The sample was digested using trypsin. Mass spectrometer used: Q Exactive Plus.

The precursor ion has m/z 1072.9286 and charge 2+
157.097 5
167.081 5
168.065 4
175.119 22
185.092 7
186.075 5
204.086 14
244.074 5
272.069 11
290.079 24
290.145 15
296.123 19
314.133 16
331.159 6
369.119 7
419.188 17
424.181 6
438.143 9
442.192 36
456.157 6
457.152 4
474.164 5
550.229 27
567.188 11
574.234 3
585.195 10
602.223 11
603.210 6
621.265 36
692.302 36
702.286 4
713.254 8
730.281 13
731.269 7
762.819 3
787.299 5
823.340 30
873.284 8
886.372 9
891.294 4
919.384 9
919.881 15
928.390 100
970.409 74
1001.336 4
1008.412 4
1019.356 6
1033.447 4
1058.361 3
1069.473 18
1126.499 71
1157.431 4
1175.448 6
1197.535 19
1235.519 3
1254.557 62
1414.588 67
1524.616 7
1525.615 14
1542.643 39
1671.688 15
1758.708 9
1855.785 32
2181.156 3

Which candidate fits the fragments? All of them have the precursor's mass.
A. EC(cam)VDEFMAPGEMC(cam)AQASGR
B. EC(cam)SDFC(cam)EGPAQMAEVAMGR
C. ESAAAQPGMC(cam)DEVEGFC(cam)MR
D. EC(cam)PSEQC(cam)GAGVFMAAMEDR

D (EC(cam)PSEQC(cam)GAGVFMAAMEDR). Looking at matched b and y ions, we get 5 for A, 5 for B, 2 for C and 26 for D.

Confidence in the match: firm, 99%
Annotated peaks: 157.097 -> internal-GV, 167.081 -> internal-PS-H2O, 175.119 -> y1, 185.092 -> internal-PS, 272.069 -> b2-H2O, 290.079 -> b2, 290.145 -> y2, 296.123 -> internal-PSE-H2O, 314.133 -> internal-PSE, 369.119 -> b3-H2O, 419.188 -> y3, 442.192 -> internal-PSEQ, 456.157 -> b4-H2O, 474.164 -> b4, 550.229 -> y4, 585.195 -> b5-H2O, 602.223 -> internal-PSEQC(cam), 603.210 -> b5, 621.265 -> y5, 692.302 -> y6, 713.254 -> b6-H2O, 731.269 -> b6, 762.819 -> y14-H2O(2+), 823.340 -> y7, 873.284 -> b7-H2O, 891.294 -> b7, 919.384 -> y17-H2O(2+), 919.881 -> y17-NH3(2+), 928.390 -> y17(2+), 970.409 -> y8, 1001.336 -> b9-H2O, 1008.412 -> y18(2+), 1019.356 -> b9, 1058.361 -> b10-H2O, 1069.473 -> y9, 1126.499 -> y10, 1157.431 -> b11-H2O, 1175.448 -> b11, 1197.535 -> y11, 1254.557 -> y12, 1414.588 -> y13, 1525.615 -> y14-NH3, 1542.643 -> y14, 1671.688 -> y15, 1758.708 -> y16, 1855.785 -> y17